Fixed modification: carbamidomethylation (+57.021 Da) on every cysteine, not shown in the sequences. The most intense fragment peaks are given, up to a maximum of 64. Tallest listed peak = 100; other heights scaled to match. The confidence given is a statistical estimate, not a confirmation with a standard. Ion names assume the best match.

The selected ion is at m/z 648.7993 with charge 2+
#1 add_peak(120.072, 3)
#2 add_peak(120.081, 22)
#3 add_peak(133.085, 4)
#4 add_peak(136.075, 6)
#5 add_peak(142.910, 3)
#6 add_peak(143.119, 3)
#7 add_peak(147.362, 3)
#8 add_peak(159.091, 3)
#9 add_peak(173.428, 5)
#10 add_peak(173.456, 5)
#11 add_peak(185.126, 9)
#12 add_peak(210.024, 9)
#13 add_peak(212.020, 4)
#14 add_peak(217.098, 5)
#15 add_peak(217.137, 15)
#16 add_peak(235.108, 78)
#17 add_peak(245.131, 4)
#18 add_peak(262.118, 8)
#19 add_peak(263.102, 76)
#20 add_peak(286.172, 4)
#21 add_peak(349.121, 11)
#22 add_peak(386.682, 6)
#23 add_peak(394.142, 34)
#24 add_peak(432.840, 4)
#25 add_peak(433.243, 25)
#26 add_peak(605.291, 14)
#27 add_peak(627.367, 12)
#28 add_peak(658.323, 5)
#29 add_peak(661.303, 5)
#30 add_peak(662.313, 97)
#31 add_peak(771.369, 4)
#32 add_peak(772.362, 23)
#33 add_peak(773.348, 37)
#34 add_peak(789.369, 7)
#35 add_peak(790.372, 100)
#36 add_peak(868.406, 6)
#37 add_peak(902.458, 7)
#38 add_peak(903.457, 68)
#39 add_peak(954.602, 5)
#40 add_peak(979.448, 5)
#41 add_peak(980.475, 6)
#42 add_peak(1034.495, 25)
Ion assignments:
185.126,y1 +R[+10.0083]
286.172,y2 +T
433.243,y3 +F
605.291,y5 +GD
662.313,y6 +G
790.372,y7 +Q
903.457,y8 +I
1034.495,y9 +M
263.102,b2 +DF
394.142,b3 +M
772.362,y7-H2O
773.348,y7-NH3
386.682,y7-H2O++
235.108,a2
217.137,int(MI-CO)
245.131,int(MI)
120.081,Imm-F
Putative peptide: DFMIQGGDFTR[+10.0083] (prob. 99%)
Monoisotopic mass: 1295.5844 Da; Error: -0.3 ppm; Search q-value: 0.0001; Protein match: Peptidyl-prolyl cis-trans isomerase B (PPIB, P23284); Neutral mass: 1295.584 Da

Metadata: In terms of species, the sample is from Homo sapiens. Triplex SILAC HEK293T, PP7-tagged RNA baits captured with PCP-3xFLAG on M2 FLAG beads; on-bead DTT reduction and trypsin digestion; 50 cm PepMap C18 nano-LC, 180 min gradient; Orbitrap Fusion. Recorded for this sample: strain: HEK293T; material: cells; extract: FLAG pull-down of PP7-tagged RNA. enzyme=trypsin. Spectra were acquired by HCD fragmentation; the instrument was Orbitrap Fusion.